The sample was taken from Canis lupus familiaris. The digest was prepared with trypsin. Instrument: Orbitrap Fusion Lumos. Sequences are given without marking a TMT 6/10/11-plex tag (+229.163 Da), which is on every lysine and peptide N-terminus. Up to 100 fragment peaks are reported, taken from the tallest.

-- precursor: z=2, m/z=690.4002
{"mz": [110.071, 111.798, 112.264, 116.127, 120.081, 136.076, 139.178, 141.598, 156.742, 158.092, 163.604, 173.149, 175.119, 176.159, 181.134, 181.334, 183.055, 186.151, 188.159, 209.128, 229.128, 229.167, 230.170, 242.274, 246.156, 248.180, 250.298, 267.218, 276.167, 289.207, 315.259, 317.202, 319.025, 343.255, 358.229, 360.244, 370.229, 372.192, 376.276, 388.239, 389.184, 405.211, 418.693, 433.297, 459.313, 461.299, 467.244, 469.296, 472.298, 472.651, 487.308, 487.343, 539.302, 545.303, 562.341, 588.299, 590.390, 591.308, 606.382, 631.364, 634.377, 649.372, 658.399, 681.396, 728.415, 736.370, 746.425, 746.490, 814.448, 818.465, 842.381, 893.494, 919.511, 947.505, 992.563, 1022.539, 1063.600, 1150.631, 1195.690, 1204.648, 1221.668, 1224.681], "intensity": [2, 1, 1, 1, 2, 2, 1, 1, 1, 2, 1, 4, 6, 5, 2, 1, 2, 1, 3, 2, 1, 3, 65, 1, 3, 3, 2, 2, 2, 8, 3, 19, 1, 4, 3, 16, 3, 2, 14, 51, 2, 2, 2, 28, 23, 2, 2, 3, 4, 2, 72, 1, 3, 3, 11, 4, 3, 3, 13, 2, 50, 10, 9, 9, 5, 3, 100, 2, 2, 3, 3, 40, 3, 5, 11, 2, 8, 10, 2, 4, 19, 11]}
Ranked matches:
#1 SAVFPSEGK [0.99]
PTMs: only the fixed ones
Molecular formula: C57[13C]8H104N12[15N]2O18
Calculated mass: 1378.7862 Da
Bond coverage: 8 of 8
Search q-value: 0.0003
Explained peaks: immonium F (120.08), cleaved tag (230.17), a1 (289.21), b1 (317.20), a2 (360.24), b2-H2O (370.23), y1 (376.28), b2 (388.24), y2 (433.30), a3 (459.31), b3-H2O (469.30), b3 (487.31), y3 (562.34), a4 (606.38), y4-H2O (631.36), b4 (634.38), y4 (649.37), p-H2O++ (681.40), y5-H2O (728.42), y5 (746.43), b6 (818.47), y6 (893.49), a7 (919.51), b7 (947.51), y7 (992.56), y8 (1063.60)